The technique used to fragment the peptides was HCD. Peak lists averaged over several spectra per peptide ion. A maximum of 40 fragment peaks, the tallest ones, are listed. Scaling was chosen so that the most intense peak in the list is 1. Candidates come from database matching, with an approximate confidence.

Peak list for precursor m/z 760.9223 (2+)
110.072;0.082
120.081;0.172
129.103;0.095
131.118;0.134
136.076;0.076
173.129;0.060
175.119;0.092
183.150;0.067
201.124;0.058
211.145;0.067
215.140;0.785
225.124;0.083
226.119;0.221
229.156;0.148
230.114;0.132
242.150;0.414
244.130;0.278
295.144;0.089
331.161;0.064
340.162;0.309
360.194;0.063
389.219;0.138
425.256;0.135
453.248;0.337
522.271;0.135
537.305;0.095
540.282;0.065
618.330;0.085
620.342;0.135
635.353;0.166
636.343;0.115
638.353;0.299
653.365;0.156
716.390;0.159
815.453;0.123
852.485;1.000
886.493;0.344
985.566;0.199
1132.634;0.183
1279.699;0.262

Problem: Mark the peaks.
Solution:
* 175.119 = y1 +R
* 716.390 = y5
* 815.453 = y6 +V
* 886.493 = y7 +A
* 985.566 = y8 +V
* 1132.634 = y9 +F
* 1279.699 = y10 +F
* 242.150 = b2 +IQ
* 389.219 = b3 +F
* 635.353 = b5 +FV
* 225.124 = b2-NH3
* 618.330 = b5-NH3
* 522.271 = int(QFFV)
* 110.072 = imm(H)
* 120.081 = imm(F)
* 136.076 = imm(Y)

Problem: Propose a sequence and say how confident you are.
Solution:
* IQFFVAVYQHLR 99%

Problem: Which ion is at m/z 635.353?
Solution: You are looking at b5 at m/z 635.353, which corresponds to the first 5 residues (IQFFV), charge 1+.

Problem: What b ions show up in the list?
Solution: b2, b3 and b5.

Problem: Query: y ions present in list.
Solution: y1, y5, y6, y7, y8, y9 and y10.